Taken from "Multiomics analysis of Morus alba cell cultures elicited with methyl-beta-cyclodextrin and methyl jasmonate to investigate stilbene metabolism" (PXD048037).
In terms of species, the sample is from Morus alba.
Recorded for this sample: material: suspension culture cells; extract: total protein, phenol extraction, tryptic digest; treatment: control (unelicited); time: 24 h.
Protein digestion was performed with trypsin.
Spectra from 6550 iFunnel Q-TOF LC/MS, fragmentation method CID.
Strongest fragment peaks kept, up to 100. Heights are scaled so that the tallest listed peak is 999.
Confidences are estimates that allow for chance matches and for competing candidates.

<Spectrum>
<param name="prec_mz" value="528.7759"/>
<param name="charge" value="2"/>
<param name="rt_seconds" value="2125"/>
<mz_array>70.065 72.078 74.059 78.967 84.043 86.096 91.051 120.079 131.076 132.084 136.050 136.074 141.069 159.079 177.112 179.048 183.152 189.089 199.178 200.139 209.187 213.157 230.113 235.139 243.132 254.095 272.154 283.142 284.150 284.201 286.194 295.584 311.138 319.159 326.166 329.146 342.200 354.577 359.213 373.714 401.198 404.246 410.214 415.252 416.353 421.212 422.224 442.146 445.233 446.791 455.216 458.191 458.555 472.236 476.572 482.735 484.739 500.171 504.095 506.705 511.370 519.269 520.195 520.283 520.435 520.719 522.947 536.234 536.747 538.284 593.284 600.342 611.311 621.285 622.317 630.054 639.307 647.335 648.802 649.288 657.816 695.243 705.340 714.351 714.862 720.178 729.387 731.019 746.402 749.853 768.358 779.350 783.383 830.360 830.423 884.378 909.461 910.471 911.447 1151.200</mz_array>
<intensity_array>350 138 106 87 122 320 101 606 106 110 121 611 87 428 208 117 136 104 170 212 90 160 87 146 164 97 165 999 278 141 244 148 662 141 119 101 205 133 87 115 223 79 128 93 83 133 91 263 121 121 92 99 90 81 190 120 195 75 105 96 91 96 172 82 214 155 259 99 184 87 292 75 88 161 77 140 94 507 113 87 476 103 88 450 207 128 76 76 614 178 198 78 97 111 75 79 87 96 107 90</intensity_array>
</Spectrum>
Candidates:
* FYVQTVGDK - 99%
Protein: Ribonuclease (L484_011603, W9RKR0)
Protein positions: 745-753
Precursor neutral mass: 1055.537 Da
Order not fixed by the main ion series: G7-K9
Assignments:
72.078  imm(V)
74.059  imm(T)
84.043  imm(Q-NH3)
120.079  imm(F)
136.074  imm(Y)
283.142  a2
311.138  b2
319.159  y3
401.198  y4-NH3
519.269  y5
639.307  b5
647.335  y6
729.387  y7-NH3
746.402  y7
909.461  y8
910.471  y8+i